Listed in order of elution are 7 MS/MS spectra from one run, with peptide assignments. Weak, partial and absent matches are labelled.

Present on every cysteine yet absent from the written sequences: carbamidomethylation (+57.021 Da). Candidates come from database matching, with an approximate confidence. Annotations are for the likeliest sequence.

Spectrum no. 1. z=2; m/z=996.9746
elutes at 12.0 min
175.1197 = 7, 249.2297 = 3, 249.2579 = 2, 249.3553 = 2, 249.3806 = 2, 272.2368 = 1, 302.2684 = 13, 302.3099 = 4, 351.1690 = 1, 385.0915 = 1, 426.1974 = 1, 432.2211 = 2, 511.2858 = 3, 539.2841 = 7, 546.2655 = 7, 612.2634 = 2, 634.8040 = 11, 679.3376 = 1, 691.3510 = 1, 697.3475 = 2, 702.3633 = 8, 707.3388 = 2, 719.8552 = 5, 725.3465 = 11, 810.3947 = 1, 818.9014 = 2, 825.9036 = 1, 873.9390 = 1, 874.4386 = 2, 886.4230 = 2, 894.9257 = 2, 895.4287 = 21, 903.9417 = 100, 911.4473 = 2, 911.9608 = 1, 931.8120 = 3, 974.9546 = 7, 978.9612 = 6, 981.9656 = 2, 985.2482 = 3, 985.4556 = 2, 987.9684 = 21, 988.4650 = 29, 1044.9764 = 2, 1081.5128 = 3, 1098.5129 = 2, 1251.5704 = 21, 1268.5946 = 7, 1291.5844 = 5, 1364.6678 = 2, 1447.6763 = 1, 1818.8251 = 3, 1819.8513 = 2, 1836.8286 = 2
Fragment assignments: 175.1197 -> y1 | 426.1974 -> internal-P(+15.99)GPTG | 432.2211 -> y4 | 539.2841 -> internal-P(+15.99)GPTGL | 546.2655 -> y6 | 612.2634 -> b7 | 634.8040 -> y13++ | 691.3510 -> y14++ | 697.3475 -> a8 | 702.3633 -> y7 | 707.3388 -> b8-H2O | 719.8552 -> y15++ | 725.3465 -> b8 | 810.3947 -> y17-NH3++ | 818.9014 -> y17++ | 894.9257 -> y19-H2O++ | 895.4287 -> b10 | 903.9417 -> y19++ | 987.9684 -> p-H2O++ | 988.4650 -> p-NH3++ | 1081.5128 -> y11-NH3 | 1098.5129 -> y11 | 1251.5704 -> y13-NH3 | 1268.5946 -> y13 | 1291.5844 -> b14 | 1364.6678 -> y14-NH3 | 1447.6763 -> b15 | 1818.8251 -> b20
Proposed peptides:
* GEP(+15.99)GPTGLP(+15.99)GPP(+15.99)GERGGP(+15.99)GSR, moderate, 70%

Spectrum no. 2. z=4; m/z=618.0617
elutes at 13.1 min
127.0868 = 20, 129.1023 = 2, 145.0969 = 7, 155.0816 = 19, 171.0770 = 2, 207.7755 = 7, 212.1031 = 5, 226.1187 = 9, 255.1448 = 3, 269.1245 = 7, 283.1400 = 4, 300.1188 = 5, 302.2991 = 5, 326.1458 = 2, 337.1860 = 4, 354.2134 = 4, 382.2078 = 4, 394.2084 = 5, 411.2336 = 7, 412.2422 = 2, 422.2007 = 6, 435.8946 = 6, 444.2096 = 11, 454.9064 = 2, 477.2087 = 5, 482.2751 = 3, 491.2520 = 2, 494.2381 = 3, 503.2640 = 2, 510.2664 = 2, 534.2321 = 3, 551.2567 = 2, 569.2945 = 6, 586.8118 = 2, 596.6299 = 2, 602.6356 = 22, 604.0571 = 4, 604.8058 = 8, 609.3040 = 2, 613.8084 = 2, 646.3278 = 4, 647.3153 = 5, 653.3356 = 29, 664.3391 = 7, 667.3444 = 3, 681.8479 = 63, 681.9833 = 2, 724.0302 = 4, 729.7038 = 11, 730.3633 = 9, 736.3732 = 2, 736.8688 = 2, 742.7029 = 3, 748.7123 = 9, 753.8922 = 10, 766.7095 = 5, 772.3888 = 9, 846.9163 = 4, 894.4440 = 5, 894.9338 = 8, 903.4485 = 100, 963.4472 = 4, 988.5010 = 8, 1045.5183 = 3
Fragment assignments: 127.0868 -> a2 | 155.0816 -> b2 | 171.0770 -> internal-P(+15.99)G | 212.1031 -> internal-PN | 226.1187 -> b3 | 255.1448 -> y2-NH3 | 269.1245 -> internal-GPN | 283.1400 -> b4 | 300.1188 -> internal-P(+15.99)GE | 326.1458 -> internal-GPNG | 382.2078 -> internal-PNGI | 477.2087 -> b6-NH3 | 494.2381 -> b6 | 534.2321 -> b7-NH3 | 551.2567 -> b7 | 569.2945 -> y12++ | 602.6356 -> y19+++ | 604.8058 -> y13++ | 613.8084 -> p-NH3++++ | 646.3278 -> b8-H2O | 647.3153 -> b8-NH3 | 664.3391 -> b8 | 667.3444 -> y7 | 729.7038 -> y23+++ | 748.7123 -> y24+++ | 753.8922 -> y16++ | 772.3888 -> y25+++ | 846.9163 -> y18++ | 894.4440 -> y19-H2O++ | 894.9338 -> y19-NH3++ | 903.4485 -> y19++ | 963.4472 -> b11 | 988.5010 -> y21++ | 1045.5183 -> y22++
Proposed peptides:
* GPAGPNGIP(+15.99)GEKGP(+15.99)AGERGAP(+15.99)GPAGPR, very weak, 35%

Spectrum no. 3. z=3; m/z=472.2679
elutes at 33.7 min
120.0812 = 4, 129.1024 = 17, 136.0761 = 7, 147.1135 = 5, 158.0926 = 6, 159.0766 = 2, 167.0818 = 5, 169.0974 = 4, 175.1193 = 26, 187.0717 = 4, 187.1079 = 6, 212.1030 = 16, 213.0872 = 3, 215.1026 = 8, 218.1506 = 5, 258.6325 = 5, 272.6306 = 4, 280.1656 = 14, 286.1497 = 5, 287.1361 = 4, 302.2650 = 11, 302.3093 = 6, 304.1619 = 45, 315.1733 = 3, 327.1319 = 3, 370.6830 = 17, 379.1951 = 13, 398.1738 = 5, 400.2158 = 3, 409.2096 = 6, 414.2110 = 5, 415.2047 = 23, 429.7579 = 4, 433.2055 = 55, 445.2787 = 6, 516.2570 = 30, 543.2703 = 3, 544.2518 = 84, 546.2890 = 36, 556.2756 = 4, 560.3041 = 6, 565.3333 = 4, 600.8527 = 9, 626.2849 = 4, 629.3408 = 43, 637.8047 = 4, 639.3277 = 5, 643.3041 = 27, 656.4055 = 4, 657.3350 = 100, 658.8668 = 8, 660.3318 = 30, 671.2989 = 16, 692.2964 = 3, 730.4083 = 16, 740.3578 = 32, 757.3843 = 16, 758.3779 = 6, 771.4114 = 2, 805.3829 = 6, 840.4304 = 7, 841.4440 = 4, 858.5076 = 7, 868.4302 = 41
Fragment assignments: 129.1024 -> y1-H2O | 147.1135 -> y1 | 187.1079 -> a2 | 215.1026 -> b2 | 218.1506 -> y2 | 429.7579 -> y8++ | 445.2787 -> y4 | 560.3041 -> y5 | 565.3333 -> y11++ | 600.8527 -> y12++ | 730.4083 -> y7 | 858.5076 -> y8
Proposed peptides:
* VDAASLKGLN(+0.98)NLAK, strong, 85%
Formula: C61H107N17O21 | Theoretical neutral mass: 1413.7827 Da | From protein: Decorin (DCN, P07585)

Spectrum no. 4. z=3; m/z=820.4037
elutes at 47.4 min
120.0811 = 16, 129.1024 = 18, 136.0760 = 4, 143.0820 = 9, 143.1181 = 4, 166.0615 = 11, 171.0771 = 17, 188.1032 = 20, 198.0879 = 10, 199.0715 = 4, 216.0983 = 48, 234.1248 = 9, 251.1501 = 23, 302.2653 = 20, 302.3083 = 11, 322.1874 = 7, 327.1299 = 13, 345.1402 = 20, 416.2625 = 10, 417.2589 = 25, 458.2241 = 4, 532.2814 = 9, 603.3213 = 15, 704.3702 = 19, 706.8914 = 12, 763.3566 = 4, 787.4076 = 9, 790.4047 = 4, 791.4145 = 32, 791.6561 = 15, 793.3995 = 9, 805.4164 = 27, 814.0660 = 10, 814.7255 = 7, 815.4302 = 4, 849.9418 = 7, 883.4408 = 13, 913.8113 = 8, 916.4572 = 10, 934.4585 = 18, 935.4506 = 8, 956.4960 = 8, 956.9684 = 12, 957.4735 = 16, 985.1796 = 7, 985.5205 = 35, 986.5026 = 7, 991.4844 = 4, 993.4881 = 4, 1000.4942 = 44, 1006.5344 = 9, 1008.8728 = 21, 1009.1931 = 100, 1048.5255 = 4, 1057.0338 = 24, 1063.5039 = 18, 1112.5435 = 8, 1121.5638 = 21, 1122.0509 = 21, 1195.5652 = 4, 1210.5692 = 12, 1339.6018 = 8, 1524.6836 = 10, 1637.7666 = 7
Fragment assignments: 120.0811 -> imm F | 129.1024 -> y1-H2O | 188.1032 -> a2 | 198.0879 -> b2-H2O | 199.0715 -> b2-NH3 | 216.0983 -> b2 | 327.1299 -> b3-H2O | 345.1402 -> b3 | 417.2589 -> y3 | 458.2241 -> b4 | 532.2814 -> y4 | 603.3213 -> y5 | 704.3702 -> y6 | 787.4076 -> y7-H2O | 805.4164 -> y7 | 814.0660 -> p-NH3+++ | 883.4408 -> y15++ | 916.4572 -> y8-H2O | 934.4585 -> y8 | 956.9684 -> y16++ | 957.4735 -> y16++ isotope | 991.4844 -> y17-H2O++ | 1000.4942 -> y17++ | 1048.5255 -> y18-NH3++ | 1057.0338 -> y18++ | 1063.5039 -> y9 | 1112.5435 -> y19-H2O++ | 1121.5638 -> y19++ | 1210.5692 -> y10 | 1339.6018 -> y11 | 1524.6836 -> y13 | 1637.7666 -> y14
Proposed peptides:
* NTEISFKLGQEFEETTADNRK via the M+2 peak, very strong, 99%
Formula: C105H165N29O39 | Theoretical neutral mass: 2456.1819 Da | From protein: Myelin P2 protein (PMP2, P02689)

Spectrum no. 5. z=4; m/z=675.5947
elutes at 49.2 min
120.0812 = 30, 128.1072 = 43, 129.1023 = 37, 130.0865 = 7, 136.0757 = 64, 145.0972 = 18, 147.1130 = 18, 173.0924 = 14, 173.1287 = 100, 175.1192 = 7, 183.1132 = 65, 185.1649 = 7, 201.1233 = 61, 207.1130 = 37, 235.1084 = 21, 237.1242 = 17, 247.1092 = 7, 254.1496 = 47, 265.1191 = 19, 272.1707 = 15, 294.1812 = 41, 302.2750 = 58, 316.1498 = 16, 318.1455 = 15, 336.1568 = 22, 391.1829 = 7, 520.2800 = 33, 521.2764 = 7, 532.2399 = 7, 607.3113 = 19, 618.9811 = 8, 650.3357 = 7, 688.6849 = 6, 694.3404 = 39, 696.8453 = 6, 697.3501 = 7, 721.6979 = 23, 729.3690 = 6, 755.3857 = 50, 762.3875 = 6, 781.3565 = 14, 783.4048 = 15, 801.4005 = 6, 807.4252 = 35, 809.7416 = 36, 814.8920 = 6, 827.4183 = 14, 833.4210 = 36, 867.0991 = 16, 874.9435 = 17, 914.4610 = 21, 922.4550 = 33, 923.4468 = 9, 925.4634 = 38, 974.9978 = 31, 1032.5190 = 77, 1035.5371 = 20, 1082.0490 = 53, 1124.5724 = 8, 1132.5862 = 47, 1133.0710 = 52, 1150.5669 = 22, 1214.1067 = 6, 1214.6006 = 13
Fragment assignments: 120.0812 -> imm F | 129.1023 -> y1-H2O | 130.0865 -> y1-NH3 | 136.0757 -> imm Y | 145.0972 -> internal-TA-CO | 147.1130 -> y1 | 173.0924 -> internal-TA | 173.1287 -> a2 | 183.1132 -> b2-H2O | 201.1233 -> b2 | 207.1130 -> internal-AY-CO | 235.1084 -> internal-AY | 237.1242 -> internal-YT-CO | 247.1092 -> internal-YT-H2O | 254.1496 -> b3-H2O | 265.1191 -> internal-YT | 294.1812 -> y2 | 316.1498 -> internal-TVD | 318.1455 -> internal-TAY-H2O | 336.1568 -> internal-TAY | 520.2800 -> y4 | 607.3113 -> y5 | 650.3357 -> y18+++ | 688.6849 -> y19+++ | 694.3404 -> y6 | 721.6979 -> y20+++ | 755.3857 -> y21+++ | 807.4252 -> y7 | 809.7416 -> y22+++ | 833.4210 -> y23+++ | 867.0991 -> y24+++ | 874.9435 -> y16++ | 922.4550 -> y8 | 925.4634 -> y17++ | 974.9978 -> y18++ | 1032.5190 -> y19++ | 1035.5371 -> y9 | 1082.0490 -> y20++ | 1132.5862 -> y21++ | 1150.5669 -> y10 | 1214.1067 -> y22++ | 1214.6006 -> y22++ isotope
Proposed peptides:
* VTAYTVDVTGREGAKDIDISSPEFK via the M+1 peak, very strong, 99%
Formula: C118H188N30O42 | Theoretical neutral mass: 2697.3497 Da | From protein: Neuroblast differentiation-associated protein AHNAK (AHNAK, Q09666)

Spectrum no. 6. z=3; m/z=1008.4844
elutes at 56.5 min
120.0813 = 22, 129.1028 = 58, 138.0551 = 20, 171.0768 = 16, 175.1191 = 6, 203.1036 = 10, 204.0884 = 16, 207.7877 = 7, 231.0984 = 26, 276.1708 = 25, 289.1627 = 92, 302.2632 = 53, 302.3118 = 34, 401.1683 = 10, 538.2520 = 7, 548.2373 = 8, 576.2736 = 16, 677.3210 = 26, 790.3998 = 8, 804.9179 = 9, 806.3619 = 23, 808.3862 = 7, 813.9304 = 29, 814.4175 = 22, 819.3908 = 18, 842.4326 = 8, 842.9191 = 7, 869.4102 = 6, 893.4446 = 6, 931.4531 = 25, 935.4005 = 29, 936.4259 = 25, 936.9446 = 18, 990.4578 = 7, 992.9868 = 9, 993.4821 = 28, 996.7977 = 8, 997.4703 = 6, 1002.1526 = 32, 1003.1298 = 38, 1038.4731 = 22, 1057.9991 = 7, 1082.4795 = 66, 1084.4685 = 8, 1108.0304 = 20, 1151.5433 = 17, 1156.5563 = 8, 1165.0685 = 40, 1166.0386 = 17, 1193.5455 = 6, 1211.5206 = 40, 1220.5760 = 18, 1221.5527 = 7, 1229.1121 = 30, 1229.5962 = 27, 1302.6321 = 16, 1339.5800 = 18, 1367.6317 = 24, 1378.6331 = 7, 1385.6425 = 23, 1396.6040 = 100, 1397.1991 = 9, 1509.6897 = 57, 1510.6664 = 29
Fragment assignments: 120.0813 -> imm F | 175.1191 -> y1 | 203.1036 -> a2 | 231.0984 -> b2 | 276.1708 -> internal-FK | 289.1627 -> y2 | 401.1683 -> b4-H2O | 548.2373 -> b5-H2O | 576.2736 -> y5 | 677.3210 -> y6 | 804.9179 -> b14-H2O++ | 806.3619 -> y7 | 808.3862 -> b7 | 813.9304 -> b14++ | 819.3908 -> y14++ | 842.4326 -> b15++ | 931.4531 -> y24+++ | 935.4005 -> y8 | 992.9868 -> y17++ | 993.4821 -> y17++ isotope | 1002.1526 -> p-H2O+++ | 1038.4731 -> b9 | 1082.4795 -> y9 | 1108.0304 -> y19++ | 1151.5433 -> b10 | 1156.5563 -> y20-NH3++ | 1165.0685 -> y20++ | 1211.5206 -> y10 | 1220.5760 -> b11-H2O | 1221.5527 -> b11-NH3 | 1229.1121 -> y21++ | 1302.6321 -> y22++ | 1339.5800 -> y11 | 1367.6317 -> b24++ | 1385.6425 -> b12 | 1396.6040 -> y12 | 1509.6897 -> y13
Proposed peptides:
* TESTFKNTEISFKLGQEFEETTADNR via the M+1 peak, very strong, 99%
Formula: C130H200N34O49 | Theoretical neutral mass: 3021.4203 Da | From protein: Myelin P2 protein (PMP2, P02689)

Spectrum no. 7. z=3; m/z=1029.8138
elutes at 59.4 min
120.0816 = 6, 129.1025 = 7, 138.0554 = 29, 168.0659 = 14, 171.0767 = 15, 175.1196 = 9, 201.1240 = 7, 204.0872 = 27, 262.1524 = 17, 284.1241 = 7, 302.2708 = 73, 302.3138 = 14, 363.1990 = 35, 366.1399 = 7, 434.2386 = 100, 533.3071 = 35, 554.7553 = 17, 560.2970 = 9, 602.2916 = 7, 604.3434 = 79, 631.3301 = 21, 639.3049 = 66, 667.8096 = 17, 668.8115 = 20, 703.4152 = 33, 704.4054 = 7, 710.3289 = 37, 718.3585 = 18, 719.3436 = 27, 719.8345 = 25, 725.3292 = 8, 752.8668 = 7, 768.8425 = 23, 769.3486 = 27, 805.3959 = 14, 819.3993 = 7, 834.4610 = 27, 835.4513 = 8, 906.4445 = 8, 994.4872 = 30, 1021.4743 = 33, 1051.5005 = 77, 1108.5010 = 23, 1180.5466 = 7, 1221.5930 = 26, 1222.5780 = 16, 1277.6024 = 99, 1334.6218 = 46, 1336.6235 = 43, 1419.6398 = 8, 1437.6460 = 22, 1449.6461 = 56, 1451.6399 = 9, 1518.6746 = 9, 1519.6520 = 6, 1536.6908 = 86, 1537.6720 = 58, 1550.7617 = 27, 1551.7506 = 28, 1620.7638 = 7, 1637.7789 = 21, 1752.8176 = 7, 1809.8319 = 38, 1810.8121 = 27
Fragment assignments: 120.0816 -> imm F | 175.1196 -> y1 | 201.1240 -> internal-SL | 262.1524 -> y2 | 284.1241 -> internal-GPE | 363.1990 -> y3 | 434.2386 -> y4 | 533.3071 -> y5 | 554.7553 -> b12++ | 560.2970 -> b6 | 602.2916 -> b13-H2O++ | 604.3434 -> y6 | 631.3301 -> b7 | 639.3049 -> y12++ | 667.8096 -> y13++ | 668.8115 -> b14++ | 703.4152 -> y7 | 710.3289 -> b15-H2O++ | 718.3585 -> b8 | 719.3436 -> b15++ | 725.3292 -> y14++ | 768.8425 -> y15++ | 769.3486 -> y15++ isotope | 805.3959 -> b9 | 819.3993 -> b17++ | 834.4610 -> y8 | 906.4445 -> b10 | 994.4872 -> y9 | 1021.4743 -> b11 | 1051.5005 -> y10 | 1108.5010 -> b12 | 1180.5466 -> y11 | 1221.5930 -> b13 | 1277.6024 -> y12 | 1334.6218 -> y13 | 1336.6235 -> b14 | 1419.6398 -> b15-H2O | 1437.6460 -> b15 | 1449.6461 -> y14 | 1518.6746 -> y15-H2O | 1519.6520 -> y15-NH3 | 1536.6908 -> y15 | 1550.7617 -> b16 | 1620.7638 -> b17-NH3 | 1637.7789 -> b17 | 1752.8176 -> b18 | 1809.8319 -> b19
Proposed peptides:
* FRGAGAASSTDSLDTLSN(+0.98)GPEGCMVAVATSR via the M+1 peak, strong, 90%
Formula: C125H204N38O49S2 | Theoretical neutral mass: 3085.4081 Da | From protein: Neurofilament heavy polypeptide (NEFH, P12036)

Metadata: Sample: Homo sapiens. Sample conditions: material: sural nerve. The peptides come from proteins digested with trypsin. MS/MS on Q Exactive HF, fragmentation by HCD.